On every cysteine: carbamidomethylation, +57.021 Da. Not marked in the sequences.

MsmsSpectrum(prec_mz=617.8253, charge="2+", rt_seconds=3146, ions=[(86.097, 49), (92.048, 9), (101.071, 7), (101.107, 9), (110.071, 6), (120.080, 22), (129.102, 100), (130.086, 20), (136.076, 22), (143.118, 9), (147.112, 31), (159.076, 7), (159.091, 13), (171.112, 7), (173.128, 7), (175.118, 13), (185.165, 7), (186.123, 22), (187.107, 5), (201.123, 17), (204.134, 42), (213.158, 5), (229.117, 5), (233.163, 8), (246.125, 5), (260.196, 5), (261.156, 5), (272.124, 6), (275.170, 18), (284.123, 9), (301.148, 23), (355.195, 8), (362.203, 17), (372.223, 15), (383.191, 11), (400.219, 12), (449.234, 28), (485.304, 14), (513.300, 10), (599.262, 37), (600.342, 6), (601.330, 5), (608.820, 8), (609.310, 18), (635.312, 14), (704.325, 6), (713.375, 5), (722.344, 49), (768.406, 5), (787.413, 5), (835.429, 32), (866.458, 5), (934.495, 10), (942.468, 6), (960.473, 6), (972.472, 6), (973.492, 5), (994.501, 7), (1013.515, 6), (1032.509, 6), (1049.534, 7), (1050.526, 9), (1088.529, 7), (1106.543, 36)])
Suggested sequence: KGDVISWSSAGK, firm
PTMs: none
Precursor mass error: +0.6 ppm
Intensity explained: 76%
Bond coverage: 11 of 11
Order not shown by the fragments: none
Marked peaks:
- 86.097: imm L/I
- 101.107: a1
- 129.102: y1-H2O
- 130.086: y1-NH3
- 147.112: y1
- 159.076: internal SA
- 159.091: imm W
- 173.128: internal IS-CO
- 185.165: internal VI-CO
- 186.123: b2
- 187.107: y2-NH3
- 201.123: internal IS
- 204.134: y2
- 213.158: internal VI
- 272.124: internal GDV
- 275.170: y3
- 284.123: b3-NH3
- 301.148: b3
- 362.203: y4
- 372.223: a4
- 383.191: b4-NH3
- 400.219: b4
- 449.234: y5
- 485.304: a5
- 513.300: b5
- 608.820: parent-H2O^2+
- 609.310: parent-NH3^2+
- 635.312: y6
- 704.325: y7-H2O
- 722.344: y7
- 768.406: b7-H2O
- 835.429: y8
- 934.495: y9
- 942.468: b9-H2O
- 960.473: b9
- 1032.509: y10-NH3
- 1049.534: y10
- 1088.529: b11
- 1106.543: y11

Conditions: Digestion enzyme: trypsin. MS instrument: Q Exactive | fragmentation: HCD.